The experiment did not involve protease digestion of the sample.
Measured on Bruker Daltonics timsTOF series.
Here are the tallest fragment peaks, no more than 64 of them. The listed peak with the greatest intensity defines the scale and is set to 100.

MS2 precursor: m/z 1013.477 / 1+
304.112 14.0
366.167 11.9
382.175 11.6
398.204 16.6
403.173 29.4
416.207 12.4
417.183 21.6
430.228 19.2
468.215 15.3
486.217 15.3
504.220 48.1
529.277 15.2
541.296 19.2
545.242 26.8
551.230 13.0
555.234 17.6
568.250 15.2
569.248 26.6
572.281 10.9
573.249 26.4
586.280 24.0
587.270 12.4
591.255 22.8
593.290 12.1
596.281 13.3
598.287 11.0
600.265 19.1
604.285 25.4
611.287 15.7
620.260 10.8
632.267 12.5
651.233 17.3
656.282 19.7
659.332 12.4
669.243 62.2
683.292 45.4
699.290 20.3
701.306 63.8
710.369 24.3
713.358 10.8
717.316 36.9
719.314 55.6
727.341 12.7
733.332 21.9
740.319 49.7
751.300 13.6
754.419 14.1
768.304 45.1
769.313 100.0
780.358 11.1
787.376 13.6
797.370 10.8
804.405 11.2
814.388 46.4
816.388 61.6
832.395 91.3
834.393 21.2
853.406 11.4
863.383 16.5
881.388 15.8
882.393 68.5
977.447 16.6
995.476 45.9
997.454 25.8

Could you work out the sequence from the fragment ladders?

The neutral mass calculated from the precursor m/z 1013.477 and charge 1+ is 1012.470 Da.

b series, read from the N-terminus, starting from a proton (1.007):
b ion 304.112: +303.105 = a gap that this step does not resolve
b ion 403.173: +99.061 = V
b ion 504.220: +101.047 = T
b ion 591.255: +87.035 = S
b ion 719.314: +128.059 = Q
b ion 832.395: +113.081 = L/I
Last b ion to MH+ minus water: 163.07 = Y

So far the sequence reads {303.105}VTSQLY, with masses in place of the unread parts. Mass does not tell L from I, so L stands for either.

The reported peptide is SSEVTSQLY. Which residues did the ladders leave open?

303.105 = SSE (calculated 303.107)
Its calculated mass is 1012.471 Da, and the precursor gives 1012.470.

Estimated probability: 99%
Peak identities:
611.287 → y_5
710.369 → y_6 +V
304.112 → b_3 +SSE
403.173 → b_4 +V
504.220 → b_5 +T
591.255 → b_6 +S
719.314 → b_7 +Q
832.395 → b_8 +L
593.290 → y_5-H2O
486.217 → b_5-H2O
573.249 → b_6-H2O
701.306 → b_7-H2O
814.388 → b_8-H2O
804.405 → a_8
995.476 → precursor-H2O
416.207 → internal VTSQ
430.228 → internal TSQL